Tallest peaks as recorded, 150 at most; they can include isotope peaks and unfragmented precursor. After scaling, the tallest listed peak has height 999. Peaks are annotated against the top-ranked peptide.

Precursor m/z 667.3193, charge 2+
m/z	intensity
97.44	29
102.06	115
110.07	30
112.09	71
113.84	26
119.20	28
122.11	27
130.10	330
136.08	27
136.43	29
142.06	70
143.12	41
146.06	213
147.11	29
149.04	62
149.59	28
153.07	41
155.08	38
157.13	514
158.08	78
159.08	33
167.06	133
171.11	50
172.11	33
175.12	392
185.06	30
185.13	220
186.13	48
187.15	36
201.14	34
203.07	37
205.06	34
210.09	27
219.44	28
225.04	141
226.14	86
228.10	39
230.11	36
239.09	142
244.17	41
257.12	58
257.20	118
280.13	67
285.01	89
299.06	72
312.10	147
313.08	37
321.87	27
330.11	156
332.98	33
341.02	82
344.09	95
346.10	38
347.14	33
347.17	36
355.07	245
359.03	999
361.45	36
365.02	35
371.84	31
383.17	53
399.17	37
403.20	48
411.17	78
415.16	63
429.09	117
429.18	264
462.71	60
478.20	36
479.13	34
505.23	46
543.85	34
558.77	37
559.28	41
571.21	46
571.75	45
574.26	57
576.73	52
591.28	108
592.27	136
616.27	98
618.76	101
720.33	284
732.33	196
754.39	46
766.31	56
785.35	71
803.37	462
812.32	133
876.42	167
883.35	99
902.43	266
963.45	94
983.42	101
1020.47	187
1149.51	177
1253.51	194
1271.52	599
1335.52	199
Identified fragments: 157.13 = a(2), 175.12 = y(1), 720.33 = y(7), 185.13 = b(2), 1020.47 = y(11), 1149.51 = y(12), 876.42 = y(9), 102.06 = immonium E, 591.28 = y(6), 963.45 = y(10), 112.09 = immonium R-NH3, 574.26 = y(6)-NH3, 403.20 = y(4)
Matches:
#1 AIEGSGVETSNGGR | 0.99
Calculated monoisotopic mass: 1332.6270 Da; Precursor mass error: -2.2 ppm; Residues the ladder does not order: A1-I2, G6-V7, T9-S10, N11-G13

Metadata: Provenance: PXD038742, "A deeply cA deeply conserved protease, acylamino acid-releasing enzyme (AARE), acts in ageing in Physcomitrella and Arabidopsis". The study examines the role of acylamino acid-releasing enzymes (AARE), proteases acting on oxidized proteins, in plant ageing in the moss Physcomitrella and in Arabidopsis. Proteomics here covers immunoprecipitations of Citrine-tagged PpAARE isoforms from Physcomitrella protonema to identify the tagged protein and its interaction partners, including other AARE isoforms. Conditions of this sample: organism: Physcomitrella patens. The proteins underwent trypsin digestion. The instrument used was Q Exactive.